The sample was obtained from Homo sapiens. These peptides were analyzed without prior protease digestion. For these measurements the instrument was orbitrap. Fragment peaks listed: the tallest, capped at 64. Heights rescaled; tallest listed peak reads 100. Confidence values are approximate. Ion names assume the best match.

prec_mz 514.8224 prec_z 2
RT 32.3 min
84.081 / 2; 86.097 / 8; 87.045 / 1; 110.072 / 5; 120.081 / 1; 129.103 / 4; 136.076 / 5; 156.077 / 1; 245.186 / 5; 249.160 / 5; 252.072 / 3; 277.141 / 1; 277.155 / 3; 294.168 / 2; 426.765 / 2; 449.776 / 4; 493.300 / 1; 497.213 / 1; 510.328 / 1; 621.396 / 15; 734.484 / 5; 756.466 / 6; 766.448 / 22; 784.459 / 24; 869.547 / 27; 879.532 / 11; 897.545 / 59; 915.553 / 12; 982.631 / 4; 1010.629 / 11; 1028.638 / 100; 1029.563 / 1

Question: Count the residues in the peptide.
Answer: Number of residues: 8.

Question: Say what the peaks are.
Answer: 84.081 (immonium K-NH3), 86.097 (immonium L/I), 110.072 (immonium H), 136.076 (immonium Y), 245.186 (y2), 249.160 (internal YL-CO), 277.141 (b2-NH3), 277.155 (internal YL), 294.168 (b2), 493.300 (b4), 621.396 (b5), 756.466 (a6), 766.448 (b6-H2O), 784.459 (b6), 869.547 (a7), 879.532 (b7-H2O), 897.545 (b7), 1028.638 (parent)

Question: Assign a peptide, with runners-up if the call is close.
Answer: HRKAKYLL
Reliability: 99%